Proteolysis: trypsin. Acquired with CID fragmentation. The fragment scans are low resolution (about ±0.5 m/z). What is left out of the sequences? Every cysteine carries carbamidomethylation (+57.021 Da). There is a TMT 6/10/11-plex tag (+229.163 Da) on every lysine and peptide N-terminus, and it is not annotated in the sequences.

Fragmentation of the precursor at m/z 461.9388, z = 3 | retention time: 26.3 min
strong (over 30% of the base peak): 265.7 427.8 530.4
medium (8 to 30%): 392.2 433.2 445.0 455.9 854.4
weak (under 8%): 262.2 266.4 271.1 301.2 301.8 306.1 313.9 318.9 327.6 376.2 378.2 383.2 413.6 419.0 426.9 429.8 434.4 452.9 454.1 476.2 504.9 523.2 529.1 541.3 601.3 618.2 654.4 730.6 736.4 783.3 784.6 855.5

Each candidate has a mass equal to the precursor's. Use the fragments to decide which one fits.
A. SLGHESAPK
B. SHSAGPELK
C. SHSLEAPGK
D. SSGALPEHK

Candidate C, SHSLEAPGK. Ion types: b and y; matched: 4 for A, 6 for B, 18 for C and 3 for D.

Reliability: 99%
Explained peaks: 376.2 = y1; 433.2 = y2; 530.4 = y3; 265.7 = y3(2+); 601.3 = y4; 301.2 = y4(2+); 541.3 = b3; 654.4 = b4; 327.6 = b4(2+); 783.3 = b5; 392.2 = b5(2+); 854.4 = b6; 427.8 = b6(2+); 476.2 = b7(2+); 455.9 = p-H2O(3+); 434.4 = y2 M+1; 855.5 = b6 M+1